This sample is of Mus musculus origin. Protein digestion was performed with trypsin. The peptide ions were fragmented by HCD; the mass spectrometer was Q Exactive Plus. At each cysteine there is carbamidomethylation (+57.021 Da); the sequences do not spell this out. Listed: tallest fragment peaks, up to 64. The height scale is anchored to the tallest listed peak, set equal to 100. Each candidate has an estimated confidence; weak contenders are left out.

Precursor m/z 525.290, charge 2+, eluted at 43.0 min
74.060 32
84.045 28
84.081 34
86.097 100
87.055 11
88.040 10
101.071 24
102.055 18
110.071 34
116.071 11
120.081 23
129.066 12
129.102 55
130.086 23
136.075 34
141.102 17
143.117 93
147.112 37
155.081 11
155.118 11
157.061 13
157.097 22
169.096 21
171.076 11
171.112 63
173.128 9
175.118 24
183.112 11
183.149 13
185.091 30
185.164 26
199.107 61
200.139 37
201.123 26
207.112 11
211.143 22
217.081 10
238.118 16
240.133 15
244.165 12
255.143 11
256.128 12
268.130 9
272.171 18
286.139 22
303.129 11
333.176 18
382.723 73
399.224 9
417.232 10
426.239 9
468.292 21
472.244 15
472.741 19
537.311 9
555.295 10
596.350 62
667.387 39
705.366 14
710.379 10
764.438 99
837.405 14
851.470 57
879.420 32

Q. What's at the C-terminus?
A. The residue is arginine (R).

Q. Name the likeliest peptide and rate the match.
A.
* TPSPAAGPVPR 0.99

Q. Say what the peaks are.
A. y(1) at 175.12, y(2) at 272.17, y(4) at 468.29, y(6) at 596.35, y(7) at 667.39, y(8) at 764.44, y(8)++ at 382.72, y(9) at 851.47, y(9)++ at 426.24, b(2) at 199.11, b(3) at 286.14, y(2)-NH3 at 255.14, y(9)-H2O++ at 417.23, b(3)-H2O at 268.13, a(1) at 74.06, a(2) at 171.11, SPA-H2O internal at 238.12, PAA internal at 240.13, SPA internal at 256.13

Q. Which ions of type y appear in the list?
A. y1, y2, y4, y6, y7, y8 and y9.

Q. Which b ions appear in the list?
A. b2 and b3.